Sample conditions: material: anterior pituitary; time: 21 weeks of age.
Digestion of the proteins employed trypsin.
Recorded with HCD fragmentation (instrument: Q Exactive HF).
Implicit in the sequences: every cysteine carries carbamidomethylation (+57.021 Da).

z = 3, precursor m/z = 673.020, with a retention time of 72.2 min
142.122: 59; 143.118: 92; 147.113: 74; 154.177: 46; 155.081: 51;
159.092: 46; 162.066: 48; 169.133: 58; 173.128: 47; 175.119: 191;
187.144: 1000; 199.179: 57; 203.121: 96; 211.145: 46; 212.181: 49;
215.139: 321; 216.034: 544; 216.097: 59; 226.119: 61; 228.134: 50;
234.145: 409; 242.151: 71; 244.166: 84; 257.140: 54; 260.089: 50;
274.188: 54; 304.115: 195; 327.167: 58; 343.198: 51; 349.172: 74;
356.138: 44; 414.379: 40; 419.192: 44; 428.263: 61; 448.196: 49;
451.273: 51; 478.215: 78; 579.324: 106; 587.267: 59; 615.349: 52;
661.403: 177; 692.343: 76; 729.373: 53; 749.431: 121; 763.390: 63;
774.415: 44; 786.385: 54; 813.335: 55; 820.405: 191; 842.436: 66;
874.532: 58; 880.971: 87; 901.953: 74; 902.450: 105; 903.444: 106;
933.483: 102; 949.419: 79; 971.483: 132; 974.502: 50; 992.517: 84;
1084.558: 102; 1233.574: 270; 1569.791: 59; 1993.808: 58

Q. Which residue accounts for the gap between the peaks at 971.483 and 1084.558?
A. They sit 113.075 apart, and that matches leucine or isoleucine (L/I) (residue mass 113.084).

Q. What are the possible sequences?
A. TIEDLRDQILGATIEN(+0.98)SK - high

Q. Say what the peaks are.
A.
147.113: y1
234.145: y2
349.172: y3
478.215: y4
692.343: y6
763.390: y7
820.405: y8
933.483: y9
901.953: y16^2+
215.139: b2
971.483: b8
1084.558: b9
187.144: a2
242.151: int. LGA
343.198: int. LGAT
902.450: y16^2+ M+1

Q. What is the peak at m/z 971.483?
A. m/z 971.483 is labelled b8, which refers to the first 8 residues (TIEDLRDQ), charge 1+.

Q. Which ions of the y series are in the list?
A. y1, y2, y3, y4, y6, y7, y8, y9 and y16.

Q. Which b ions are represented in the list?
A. b2, b8 and b9.

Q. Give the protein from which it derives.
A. Keratin, type I cytoskeletal 19 (KRT19, P08728), residues 132 to 149.